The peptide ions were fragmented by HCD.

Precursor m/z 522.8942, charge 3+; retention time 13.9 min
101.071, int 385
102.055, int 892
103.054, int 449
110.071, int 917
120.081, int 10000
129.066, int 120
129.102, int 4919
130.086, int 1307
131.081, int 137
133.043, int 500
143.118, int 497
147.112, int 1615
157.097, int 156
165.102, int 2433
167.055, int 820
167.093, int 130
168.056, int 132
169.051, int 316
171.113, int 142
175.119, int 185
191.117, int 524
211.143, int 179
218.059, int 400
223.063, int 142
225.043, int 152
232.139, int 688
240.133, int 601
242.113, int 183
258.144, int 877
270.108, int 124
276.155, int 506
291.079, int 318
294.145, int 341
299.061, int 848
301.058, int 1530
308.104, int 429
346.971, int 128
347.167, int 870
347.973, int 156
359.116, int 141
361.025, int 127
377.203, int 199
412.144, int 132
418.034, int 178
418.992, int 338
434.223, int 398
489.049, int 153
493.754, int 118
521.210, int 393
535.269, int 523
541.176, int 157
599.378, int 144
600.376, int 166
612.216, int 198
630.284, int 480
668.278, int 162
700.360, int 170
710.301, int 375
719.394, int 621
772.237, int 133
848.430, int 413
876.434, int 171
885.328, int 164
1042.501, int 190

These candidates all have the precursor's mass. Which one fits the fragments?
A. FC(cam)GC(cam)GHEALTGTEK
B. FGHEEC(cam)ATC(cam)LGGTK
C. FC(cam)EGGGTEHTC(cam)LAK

A

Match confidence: near certain, 99%
Identified fragments: y1 +K = 147.112; y2 +E = 276.155; y3 +T = 377.203; y4 +G = 434.223; y5 +T = 535.269; y7 +AL = 719.394; y8 +E = 848.430; y10 +GH = 1042.501; y12++ +GC(cam) = 630.284; y13++ +C(cam) = 710.301; b2 +FC(cam) = 308.104; y1-H2O = 129.102; y1-NH3 = 130.086; y2-H2O = 258.144; int. C(cam)G = 218.059; imm(E) = 102.055; imm(H) = 110.071; imm(F) = 120.081; imm(C(cam)) = 133.043